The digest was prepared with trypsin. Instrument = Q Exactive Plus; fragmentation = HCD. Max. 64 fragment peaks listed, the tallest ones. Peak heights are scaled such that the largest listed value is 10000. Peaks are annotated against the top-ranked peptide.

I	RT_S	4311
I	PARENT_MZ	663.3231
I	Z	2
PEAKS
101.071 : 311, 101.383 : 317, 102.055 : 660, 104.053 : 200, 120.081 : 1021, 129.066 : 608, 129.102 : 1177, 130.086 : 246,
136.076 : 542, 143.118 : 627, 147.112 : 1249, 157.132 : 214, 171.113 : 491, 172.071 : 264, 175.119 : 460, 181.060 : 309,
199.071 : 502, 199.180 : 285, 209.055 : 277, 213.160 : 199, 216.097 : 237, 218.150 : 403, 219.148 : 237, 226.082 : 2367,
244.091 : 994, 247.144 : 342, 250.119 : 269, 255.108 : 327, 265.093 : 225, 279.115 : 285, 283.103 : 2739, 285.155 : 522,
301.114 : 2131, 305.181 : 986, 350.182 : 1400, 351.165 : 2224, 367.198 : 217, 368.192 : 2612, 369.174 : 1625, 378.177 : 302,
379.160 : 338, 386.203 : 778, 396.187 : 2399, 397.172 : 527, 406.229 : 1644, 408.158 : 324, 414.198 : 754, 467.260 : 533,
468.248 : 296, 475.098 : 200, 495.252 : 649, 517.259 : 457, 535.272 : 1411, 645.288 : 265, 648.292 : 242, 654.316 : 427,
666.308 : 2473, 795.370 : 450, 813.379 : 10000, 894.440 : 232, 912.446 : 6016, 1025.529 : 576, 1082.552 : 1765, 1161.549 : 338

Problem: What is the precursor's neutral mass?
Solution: The value is 1324.632 Da, the product of (m/z − 1.00728) and 2.

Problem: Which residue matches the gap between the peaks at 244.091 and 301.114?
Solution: The difference is 57.023, which corresponds to glycine (G), residue mass 57.021.

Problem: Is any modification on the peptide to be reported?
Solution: The answer is no.

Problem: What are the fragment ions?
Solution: y1+ = 147.112, y2+ = 218.150, y3+ = 305.181, y4+ = 406.229, y5+ = 535.272, y6+ = 666.308, y7+ = 813.379, y8+ = 912.446, y9+ = 1025.529, y10+ = 1082.552, b2+ = 244.091, b3+ = 301.114, b4+ = 414.198, y1-H2O+ = 129.102, y1-NH3+ = 130.086, y5-H2O+ = 517.259, y7-H2O+ = 795.370, y8-H2O+ = 894.440, b2-H2O+ = 226.082, b3-H2O+ = 283.103, b4-H2O+ = 396.187, b4-NH3+ = 397.172, b5-H2O+ = 495.252, a1+ = 102.055, a2+ = 216.097, a4+ = 386.203, p-H2O++ = 654.316, GL-CO internal = 143.118, GL internal = 171.113, NG internal = 172.071, LV internal = 213.160, VF-CO internal = 219.148, VF internal = 247.144, FM internal = 279.115, NGL internal = 285.155, FME internal = 408.158, M immonium = 104.053, F immonium = 120.081

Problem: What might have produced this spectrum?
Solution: ENGLVFMETSAK (0.99)

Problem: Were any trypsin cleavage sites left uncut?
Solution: No, none.